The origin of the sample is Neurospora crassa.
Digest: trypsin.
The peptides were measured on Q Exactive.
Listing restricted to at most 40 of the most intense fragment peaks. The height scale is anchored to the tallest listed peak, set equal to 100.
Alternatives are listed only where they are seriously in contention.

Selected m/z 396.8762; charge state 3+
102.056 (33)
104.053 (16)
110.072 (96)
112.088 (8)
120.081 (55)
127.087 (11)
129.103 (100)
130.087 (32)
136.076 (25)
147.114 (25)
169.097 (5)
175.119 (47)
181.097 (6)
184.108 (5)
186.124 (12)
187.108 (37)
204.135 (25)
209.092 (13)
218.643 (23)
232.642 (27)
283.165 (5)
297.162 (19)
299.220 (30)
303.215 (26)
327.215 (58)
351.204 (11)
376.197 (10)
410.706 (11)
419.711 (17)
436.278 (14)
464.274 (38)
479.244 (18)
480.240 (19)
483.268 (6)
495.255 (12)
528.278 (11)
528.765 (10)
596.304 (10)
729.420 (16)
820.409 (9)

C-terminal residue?
Lysine (K).

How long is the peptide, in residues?
The peptide has 11 residues.

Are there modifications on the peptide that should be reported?
No, none to report.

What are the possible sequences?
RAVHETGSFGK (very high, 99%)

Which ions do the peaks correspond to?
m/z 147.114: y1 +K
m/z 204.135: y2 +G
m/z 351.204: y3 +F
m/z 495.255: y5 +GS
m/z 596.304: y6 +T
m/z 327.215: b3 +RAV
m/z 464.274: b4 +H
m/z 232.642: b4^2
m/z 297.162: b5^2 +E
m/z 376.197: b7^2 +TG
m/z 419.711: b8^2 +S
m/z 129.103: y1-18
m/z 130.087: y1-17
m/z 186.124: y2-18
m/z 187.108: y2-17
m/z 820.409: b8-18
m/z 410.706: b8-18^2
m/z 299.220: a3
m/z 436.278: a4
m/z 102.056: imm. E
m/z 110.072: imm. H
m/z 112.088: imm. R-17
m/z 120.081: imm. F